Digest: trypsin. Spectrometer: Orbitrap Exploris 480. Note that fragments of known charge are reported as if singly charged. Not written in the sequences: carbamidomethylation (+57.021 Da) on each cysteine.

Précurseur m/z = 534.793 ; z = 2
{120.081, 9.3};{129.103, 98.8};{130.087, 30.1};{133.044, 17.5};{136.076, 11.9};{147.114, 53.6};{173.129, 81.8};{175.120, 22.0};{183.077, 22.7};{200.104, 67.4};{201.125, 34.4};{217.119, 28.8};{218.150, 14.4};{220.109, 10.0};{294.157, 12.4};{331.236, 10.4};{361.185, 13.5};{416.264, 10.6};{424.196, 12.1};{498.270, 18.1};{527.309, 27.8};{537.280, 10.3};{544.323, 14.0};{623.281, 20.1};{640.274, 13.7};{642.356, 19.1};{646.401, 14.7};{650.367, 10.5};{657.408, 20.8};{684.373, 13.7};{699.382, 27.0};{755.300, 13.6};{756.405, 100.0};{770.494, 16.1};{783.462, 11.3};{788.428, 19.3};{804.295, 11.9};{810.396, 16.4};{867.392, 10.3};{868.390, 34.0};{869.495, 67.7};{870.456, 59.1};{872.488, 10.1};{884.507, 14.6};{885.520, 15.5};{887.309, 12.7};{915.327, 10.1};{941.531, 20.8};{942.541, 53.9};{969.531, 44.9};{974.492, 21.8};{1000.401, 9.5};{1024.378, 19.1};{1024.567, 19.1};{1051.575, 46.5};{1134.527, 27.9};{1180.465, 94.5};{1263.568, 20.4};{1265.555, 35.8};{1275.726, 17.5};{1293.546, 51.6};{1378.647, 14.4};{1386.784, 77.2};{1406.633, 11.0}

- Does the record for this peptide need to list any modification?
  Modifications to report: none.

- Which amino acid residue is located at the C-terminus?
  Arginine (R).

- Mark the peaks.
  175.12 -> y1, 416.26 -> y3, 642.36 -> y5, 699.38 -> y6, 756.41 -> y7, 869.50 -> y8, 200.10 -> b2, 183.08 -> b2-NH3

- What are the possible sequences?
  AQLGGPELQR
How sure: 0.99
Also possible: none